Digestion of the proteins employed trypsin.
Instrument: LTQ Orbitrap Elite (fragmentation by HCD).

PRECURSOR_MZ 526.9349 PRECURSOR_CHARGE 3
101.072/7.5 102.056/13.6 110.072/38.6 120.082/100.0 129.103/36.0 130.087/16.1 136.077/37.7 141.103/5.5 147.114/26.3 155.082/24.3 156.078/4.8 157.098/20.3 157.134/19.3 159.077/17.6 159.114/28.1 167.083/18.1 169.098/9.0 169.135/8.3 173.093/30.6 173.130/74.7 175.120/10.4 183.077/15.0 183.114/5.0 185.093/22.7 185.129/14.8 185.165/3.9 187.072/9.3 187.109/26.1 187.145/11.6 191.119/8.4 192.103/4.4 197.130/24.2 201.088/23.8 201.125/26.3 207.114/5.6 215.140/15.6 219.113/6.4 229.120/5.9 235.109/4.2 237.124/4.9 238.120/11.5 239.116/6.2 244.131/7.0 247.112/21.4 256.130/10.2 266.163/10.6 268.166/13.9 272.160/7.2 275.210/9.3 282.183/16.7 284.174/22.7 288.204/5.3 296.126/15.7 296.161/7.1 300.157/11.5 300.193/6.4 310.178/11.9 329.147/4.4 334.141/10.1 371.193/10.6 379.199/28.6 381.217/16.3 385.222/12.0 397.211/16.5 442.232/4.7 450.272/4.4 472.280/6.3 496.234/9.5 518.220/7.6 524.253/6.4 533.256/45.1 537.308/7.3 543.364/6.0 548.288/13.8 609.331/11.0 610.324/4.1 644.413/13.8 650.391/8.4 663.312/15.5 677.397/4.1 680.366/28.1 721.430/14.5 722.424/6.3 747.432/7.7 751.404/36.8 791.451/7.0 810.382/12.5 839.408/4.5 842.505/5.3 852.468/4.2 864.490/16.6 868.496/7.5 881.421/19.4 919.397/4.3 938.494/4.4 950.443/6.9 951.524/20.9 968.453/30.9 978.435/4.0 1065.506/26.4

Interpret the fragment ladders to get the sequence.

The precursor appears at m/z 526.9349 with charge 3+; its neutral mass is 1577.783 Da.

y ions in order from the C-terminus, measured from water plus a proton (19.018):
y1 147.114: +128.096 = K
y2 284.174: +137.060 = H
y3 385.222: +101.048 = T
y4 548.288: +163.066 = Y
y5 663.312: +115.024 = D
y6 810.382: +147.070 = F
y7 881.421: +71.039 = A
y8 968.453: +87.032 = S
y9 1065.506: +97.053 = P
Last y ion to MH+: 513.28 = an open gap

These steps get as far as <gap 513.28>PSAFDYTHK, leaving the gaps open.

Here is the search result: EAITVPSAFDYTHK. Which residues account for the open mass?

513.28: EAITV, 513.280 by calculation
The whole peptide comes to 1577.773 Da, against 1577.783 measured.

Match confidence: high, 99%
Ions assigned: 147.114 -> y1 | 284.174 -> y2 | 385.222 -> y3 | 548.288 -> y4 | 663.312 -> y5 | 810.382 -> y6 | 881.421 -> y7 | 968.453 -> y8 | 1065.506 -> y9 | 533.256 -> y9++ | 201.088 -> b2 | 129.103 -> y1-H2O | 130.087 -> y1-NH3 | 266.163 -> y2-H2O | 950.443 -> y8-H2O | 524.253 -> y9-H2O++ | 183.077 -> b2-H2O | 296.161 -> b3-H2O | 397.211 -> b4-H2O | 680.366 -> b7-H2O | 751.404 -> b8-H2O | 102.056 -> a1 | 173.093 -> a2 | 238.120 -> internal PSA-H2O | 256.130 -> internal PSA | 334.141 -> internal AFD | 110.072 -> imm(H) | 120.082 -> imm(F) | 136.077 -> imm(Y)
Likely also present: VSLAALDAYK [z=2] - 187.109 -> b2 | 300.193 -> b3 | 310.178 -> y2 | 381.217 -> y3 | 609.331 -> y5 | 864.490 -> y8 | 951.524 -> y9